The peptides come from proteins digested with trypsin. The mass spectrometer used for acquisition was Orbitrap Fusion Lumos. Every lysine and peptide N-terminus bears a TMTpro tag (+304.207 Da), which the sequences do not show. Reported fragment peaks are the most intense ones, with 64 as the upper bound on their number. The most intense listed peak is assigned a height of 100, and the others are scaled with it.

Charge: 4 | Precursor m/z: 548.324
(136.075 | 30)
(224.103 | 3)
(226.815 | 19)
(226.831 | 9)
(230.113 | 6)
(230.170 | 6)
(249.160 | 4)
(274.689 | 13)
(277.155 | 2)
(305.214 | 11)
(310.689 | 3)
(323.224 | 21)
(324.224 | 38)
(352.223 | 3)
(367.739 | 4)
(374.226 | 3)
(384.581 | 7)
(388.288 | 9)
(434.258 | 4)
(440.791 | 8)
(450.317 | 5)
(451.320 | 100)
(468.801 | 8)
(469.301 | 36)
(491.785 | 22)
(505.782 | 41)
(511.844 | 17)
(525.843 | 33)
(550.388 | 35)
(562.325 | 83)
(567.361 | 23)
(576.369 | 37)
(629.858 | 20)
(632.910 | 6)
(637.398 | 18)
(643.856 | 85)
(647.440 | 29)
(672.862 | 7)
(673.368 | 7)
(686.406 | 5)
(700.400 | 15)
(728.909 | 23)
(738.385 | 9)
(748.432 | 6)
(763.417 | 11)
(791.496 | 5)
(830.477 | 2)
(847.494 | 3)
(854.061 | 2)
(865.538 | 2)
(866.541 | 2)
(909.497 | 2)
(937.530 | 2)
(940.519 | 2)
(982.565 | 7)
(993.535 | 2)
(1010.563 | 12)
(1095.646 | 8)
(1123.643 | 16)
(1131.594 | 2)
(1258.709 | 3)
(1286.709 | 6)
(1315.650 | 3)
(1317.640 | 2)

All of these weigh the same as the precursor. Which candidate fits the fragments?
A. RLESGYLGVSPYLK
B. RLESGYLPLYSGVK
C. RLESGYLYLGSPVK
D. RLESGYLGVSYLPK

Answer: C (RLESGYLYLGSPVK). Totals of matched b and y ions: 7 for A, 8 for B, 16 for C and 8 for D.

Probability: 0.99
Identified fragments: Imm-Y 136.075, int YL-CO 249.160, int YL 277.155, intact tag 305.214, y(3)²⁺ 324.224, b(3)²⁺ 352.223, y(4)²⁺ 367.739, y(1) 451.320, b(6)²⁺ 505.782, y(2) 550.388, b(7)²⁺ 562.325, b(8)²⁺ 643.856, y(3) 647.440, b(9)²⁺ 700.400, b(10)²⁺ 728.909, b(11)-H2O²⁺ 763.417, y(5) 791.496, b(5) 847.494, a(6) 982.565, b(6)-NH3 993.535, b(6) 1010.563, parent²⁺ 1095.646, b(7) 1123.643, a(8) 1258.709, b(8) 1286.709